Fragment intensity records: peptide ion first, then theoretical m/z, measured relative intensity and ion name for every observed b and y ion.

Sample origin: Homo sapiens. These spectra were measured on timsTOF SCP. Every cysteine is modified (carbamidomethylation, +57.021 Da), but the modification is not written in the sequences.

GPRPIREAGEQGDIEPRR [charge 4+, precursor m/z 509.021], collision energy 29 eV
MZ=214.640, i=68, assignment=y3++
MZ=335.703, i=66, assignment=y5++
MZ=428.273, i=47, assignment=y3
MZ=467.764, i=72, assignment=b9++
MZ=485.757, i=72, assignment=y8++
MZ=521.319, i=31, assignment=b5
MZ=532.286, i=52, assignment=b10++
MZ=550.278, i=36, assignment=y9++
MZ=578.789, i=72, assignment=y10++
MZ=596.315, i=87, assignment=b11++
MZ=614.307, i=84, assignment=y11++
MZ=678.829, i=39, assignment=y12++
MZ=682.339, i=60, assignment=b13++
MZ=738.881, i=100, assignment=b14++
MZ=785.426, i=57, assignment=y6
MZ=803.403, i=16, assignment=b15++

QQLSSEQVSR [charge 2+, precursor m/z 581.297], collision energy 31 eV
MZ=257.124, i=39, assignment=b2
MZ=262.151, i=100, assignment=y2
MZ=361.219, i=31, assignment=y3
MZ=489.278, i=79, assignment=y4
MZ=544.273, i=57, assignment=b5
MZ=618.321, i=75, assignment=y5
MZ=705.353, i=78, assignment=y6
MZ=792.385, i=84, assignment=y7
MZ=905.469, i=75, assignment=y8

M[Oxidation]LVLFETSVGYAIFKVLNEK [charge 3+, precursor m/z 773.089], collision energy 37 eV
MZ=360.195, i=28, assignment=b3
MZ=473.279, i=57, assignment=b4
MZ=503.282, i=34, assignment=y4
MZ=602.351, i=18, assignment=y5
MZ=641.364, i=56, assignment=y11++
MZ=690.898, i=62, assignment=y12++
MZ=749.390, i=43, assignment=b6
MZ=849.459, i=58, assignment=y15++
MZ=877.514, i=5, assignment=y7
MZ=922.993, i=44, assignment=y16++
MZ=979.535, i=100, assignment=y17++
MZ=1029.069, i=33, assignment=y18++

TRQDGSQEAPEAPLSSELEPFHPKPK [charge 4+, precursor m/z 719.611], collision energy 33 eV
MZ=323.151, i=39, assignment=b6++
MZ=372.261, i=52, assignment=y3
MZ=387.180, i=64, assignment=b7++
MZ=425.750, i=69, assignment=y7++
MZ=451.702, i=62, assignment=b8++
MZ=469.313, i=53, assignment=y4
MZ=487.220, i=69, assignment=b9++
MZ=501.242, i=28, assignment=b4
MZ=558.263, i=62, assignment=b5
MZ=606.372, i=36, assignment=y5
MZ=635.787, i=53, assignment=b12++
MZ=645.295, i=50, assignment=b6
MZ=698.367, i=57, assignment=y12++
MZ=773.354, i=50, assignment=b7
MZ=803.435, i=100, assignment=y14++
MZ=838.954, i=69, assignment=y15++
MZ=850.493, i=27, assignment=y7
MZ=902.396, i=29, assignment=b8
MZ=903.475, i=41, assignment=y16++
MZ=952.002, i=99, assignment=y17++
MZ=973.433, i=38, assignment=b9
MZ=987.520, i=61, assignment=y18++
MZ=1270.566, i=41, assignment=b12

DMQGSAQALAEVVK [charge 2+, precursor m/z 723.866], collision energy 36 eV
MZ=345.250, i=62, assignment=y3
MZ=375.133, i=50, assignment=b3
MZ=519.187, i=74, assignment=b5
MZ=545.329, i=100, assignment=y5
MZ=590.224, i=56, assignment=b6
MZ=658.413, i=58, assignment=y6
MZ=729.451, i=83, assignment=y7
MZ=857.509, i=50, assignment=y8
MZ=928.546, i=50, assignment=y9
MZ=1072.600, i=59, assignment=y11

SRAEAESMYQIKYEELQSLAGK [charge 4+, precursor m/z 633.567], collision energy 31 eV
MZ=275.171, i=33, assignment=y3
MZ=302.177, i=50, assignment=y6++
MZ=315.178, i=47, assignment=b3
MZ=366.170, i=57, assignment=b7++
MZ=388.255, i=69, assignment=y4
MZ=444.220, i=67, assignment=b4
MZ=475.287, i=47, assignment=y5
MZ=513.221, i=45, assignment=b9++
MZ=515.257, i=54, assignment=b5
MZ=577.251, i=68, assignment=b10++
MZ=603.346, i=58, assignment=y6
MZ=633.340, i=51, assignment=y11++
MZ=644.300, i=73, assignment=b6
MZ=716.430, i=37, assignment=y7
MZ=731.332, i=85, assignment=b7
MZ=753.912, i=42, assignment=y13++
MZ=835.443, i=85, assignment=y14++
MZ=843.893, i=58, assignment=b14++
MZ=845.473, i=21, assignment=y8
MZ=862.372, i=45, assignment=b8
MZ=900.964, i=47, assignment=y15++
MZ=908.415, i=100, assignment=b15++
MZ=944.480, i=40, assignment=y16++
MZ=1025.436, i=27, assignment=b9
MZ=1137.579, i=43, assignment=y10
MZ=1153.494, i=31, assignment=b10
MZ=1265.674, i=42, assignment=y11
MZ=1266.578, i=29, assignment=b11
MZ=1378.758, i=69, assignment=y12
MZ=1394.673, i=24, assignment=b12

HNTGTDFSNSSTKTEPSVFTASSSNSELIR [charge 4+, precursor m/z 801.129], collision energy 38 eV
MZ=288.203, i=55, assignment=y2
MZ=353.157, i=50, assignment=b3
MZ=401.287, i=43, assignment=y3
MZ=453.238, i=48, assignment=y8++
MZ=530.330, i=31, assignment=y4
MZ=617.362, i=35, assignment=y5
MZ=731.405, i=72, assignment=y6
MZ=739.829, i=100, assignment=b14++
MZ=804.350, i=71, assignment=b15++
MZ=818.437, i=52, assignment=y7
MZ=905.469, i=75, assignment=y8
MZ=945.927, i=79, assignment=b18++
MZ=974.396, i=52, assignment=b9
MZ=992.501, i=44, assignment=y9
MZ=1164.585, i=82, assignment=y11

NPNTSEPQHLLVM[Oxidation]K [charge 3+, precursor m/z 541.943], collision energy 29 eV
MZ=294.148, i=50, assignment=y2
MZ=378.725, i=67, assignment=y6++
MZ=393.217, i=58, assignment=y3
MZ=442.755, i=52, assignment=y7++
MZ=491.281, i=100, assignment=y8++
MZ=503.223, i=69, assignment=b9++
MZ=506.301, i=50, assignment=y4
MZ=514.226, i=45, assignment=b5
MZ=555.802, i=31, assignment=y9++
MZ=599.318, i=29, assignment=y10++
MZ=616.307, i=5, assignment=b11++
MZ=619.385, i=47, assignment=y5
MZ=643.268, i=52, assignment=b6
MZ=649.842, i=5, assignment=y11++
MZ=665.841, i=53, assignment=b12++
MZ=706.864, i=47, assignment=y12++
MZ=755.390, i=49, assignment=y13++
MZ=756.444, i=52, assignment=y6
MZ=868.380, i=22, assignment=b8
MZ=981.555, i=35, assignment=y8

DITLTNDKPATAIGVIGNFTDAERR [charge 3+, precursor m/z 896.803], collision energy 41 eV
MZ=443.250, i=28, assignment=b4
MZ=531.300, i=55, assignment=y4
MZ=544.298, i=42, assignment=b5
MZ=646.327, i=22, assignment=y5
MZ=773.368, i=28, assignment=b7
MZ=845.947, i=64, assignment=y16++
MZ=894.474, i=72, assignment=y17++
MZ=897.983, i=55, assignment=b18++
MZ=1016.035, i=44, assignment=y19++
MZ=1073.056, i=100, assignment=y20++

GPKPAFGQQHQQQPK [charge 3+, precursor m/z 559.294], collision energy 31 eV
MZ=500.283, i=65, assignment=y4
MZ=598.335, i=69, assignment=b6
MZ=613.307, i=69, assignment=y10++
MZ=628.341, i=89, assignment=y5
MZ=697.352, i=96, assignment=y12++
MZ=716.858, i=91, assignment=b13++
MZ=761.400, i=63, assignment=y13++
MZ=765.384, i=76, assignment=b14++
MZ=765.400, i=55, assignment=y6
MZ=783.415, i=100, assignment=b8
MZ=893.459, i=52, assignment=y7
MZ=1225.607, i=46, assignment=y10

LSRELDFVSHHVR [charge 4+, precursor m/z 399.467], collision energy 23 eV
MZ=274.187, i=25, assignment=y2
MZ=318.172, i=47, assignment=y5++
MZ=367.706, i=100, assignment=y6++
MZ=411.246, i=60, assignment=y3
MZ=431.227, i=58, assignment=b7++
MZ=441.241, i=19, assignment=y7++
MZ=486.267, i=34, assignment=b4
MZ=548.305, i=78, assignment=y4
MZ=599.351, i=19, assignment=b5
MZ=635.337, i=31, assignment=y5
MZ=714.378, i=30, assignment=b6
MZ=960.515, i=18, assignment=b8

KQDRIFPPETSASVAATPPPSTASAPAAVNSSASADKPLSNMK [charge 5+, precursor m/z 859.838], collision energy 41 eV
MZ=372.188, i=41, assignment=b3
MZ=392.196, i=41, assignment=y3
MZ=409.234, i=89, assignment=y7++
MZ=479.228, i=52, assignment=y4
MZ=581.300, i=59, assignment=y11++
MZ=624.816, i=62, assignment=y12++
MZ=650.338, i=71, assignment=b11++
MZ=668.332, i=48, assignment=y13++
MZ=689.365, i=66, assignment=y6
MZ=729.373, i=58, assignment=b13++
MZ=778.907, i=52, assignment=b14++
MZ=788.441, i=99, assignment=b6
MZ=810.406, i=59, assignment=y16++
MZ=814.426, i=50, assignment=b15++
MZ=817.460, i=83, assignment=y7
MZ=849.944, i=62, assignment=b16++
MZ=894.451, i=92, assignment=y18++
MZ=900.468, i=60, assignment=b17++
MZ=929.970, i=84, assignment=y19++
MZ=973.486, i=85, assignment=y20++
MZ=1003.524, i=28, assignment=y9
MZ=1103.044, i=100, assignment=y23++

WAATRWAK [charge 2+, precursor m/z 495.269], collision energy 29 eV
MZ=404.229, i=39, assignment=y3
MZ=586.310, i=32, assignment=b5
MZ=661.378, i=52, assignment=y5
MZ=732.415, i=100, assignment=y6
MZ=772.389, i=44, assignment=b6
MZ=803.452, i=50, assignment=y7
MZ=843.426, i=47, assignment=b7

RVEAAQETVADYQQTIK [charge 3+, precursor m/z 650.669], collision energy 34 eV
MZ=260.197, i=34, assignment=y2
MZ=328.180, i=12, assignment=b6++
MZ=361.245, i=13, assignment=y3
MZ=385.219, i=14, assignment=b3
MZ=392.701, i=30, assignment=b7++
MZ=443.225, i=24, assignment=b8++
MZ=456.257, i=25, assignment=b4
MZ=483.748, i=29, assignment=y8++
MZ=489.303, i=20, assignment=y4
MZ=527.294, i=100, assignment=b5
MZ=528.278, i=25, assignment=b10++
MZ=533.282, i=19, assignment=y9++
MZ=617.362, i=19, assignment=y5
MZ=655.352, i=39, assignment=b6
MZ=667.323, i=15, assignment=b12++
MZ=731.352, i=20, assignment=b13++
MZ=780.425, i=27, assignment=y6
MZ=784.395, i=36, assignment=b7
MZ=885.442, i=28, assignment=b8
MZ=895.452, i=39, assignment=y7
MZ=897.449, i=18, assignment=y16++
MZ=966.489, i=33, assignment=y8
MZ=984.511, i=11, assignment=b9
MZ=1055.548, i=22, assignment=b10
MZ=1065.557, i=23, assignment=y9
MZ=1166.605, i=8, assignment=y10